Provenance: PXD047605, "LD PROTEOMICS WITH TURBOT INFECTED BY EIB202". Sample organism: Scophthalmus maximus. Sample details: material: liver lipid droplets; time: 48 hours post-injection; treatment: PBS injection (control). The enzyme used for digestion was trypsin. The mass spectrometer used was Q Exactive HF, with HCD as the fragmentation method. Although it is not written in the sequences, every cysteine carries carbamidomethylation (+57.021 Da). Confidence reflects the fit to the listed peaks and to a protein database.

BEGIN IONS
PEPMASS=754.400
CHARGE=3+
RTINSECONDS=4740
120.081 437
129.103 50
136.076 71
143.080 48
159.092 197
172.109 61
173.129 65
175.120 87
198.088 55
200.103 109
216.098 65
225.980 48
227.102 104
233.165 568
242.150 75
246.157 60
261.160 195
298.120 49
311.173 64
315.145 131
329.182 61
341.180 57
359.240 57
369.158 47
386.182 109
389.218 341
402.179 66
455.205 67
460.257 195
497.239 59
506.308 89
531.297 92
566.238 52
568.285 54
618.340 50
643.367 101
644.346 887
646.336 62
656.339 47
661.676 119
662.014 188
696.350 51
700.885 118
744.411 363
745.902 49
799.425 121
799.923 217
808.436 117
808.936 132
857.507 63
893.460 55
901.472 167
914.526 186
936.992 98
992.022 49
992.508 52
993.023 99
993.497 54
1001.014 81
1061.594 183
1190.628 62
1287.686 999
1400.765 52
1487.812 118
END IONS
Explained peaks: imm. F (120.081), imm. W (159.092), int QA-CO (172.109), y1 (175.120), int QS-H2O (198.088), int QA (200.103), int QS (216.098), int PE (227.102), a2 (233.165), int IQ (242.150), y2 (246.157), b2 (261.160), int QSL-H2O (311.173), int WQ (315.145), int QSL (329.182), y3 (359.240), int QAW (386.182), b3 (389.218), int WQS (402.179), b4 (460.257), y4 (506.308), y9^2 (531.297), a5 (618.340), y5 (643.367), y11^2 (644.346), b5 (646.336), y12^2 (700.885), y6 (744.411), y14-H2O^2 (799.425), y14-NH3^2 (799.923), y14^2 (808.436), y14^2 iso1 (808.936), y7 (857.507), y15^2 (901.472), y8 (914.526), y16^2 (936.992), y17-H2O^2 (992.022), y17-NH3^2 (992.508), y17^2 (1001.014), y9 (1061.594), y10 (1190.628), y11 (1287.686), y12 (1400.765), y13 (1487.812)
Sequence: FIQAWQSLPEFGITHFLAR
Estimated probability: 0.99
Also possible: -
Modifications: none
Chemical formula: C109H157N27O26
Calculated mass: 2260.1793 Da
Explained intensity: 85%
Cleavages seen: 17 of 18
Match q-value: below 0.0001
Precursor neutral mass: 2260.178 Da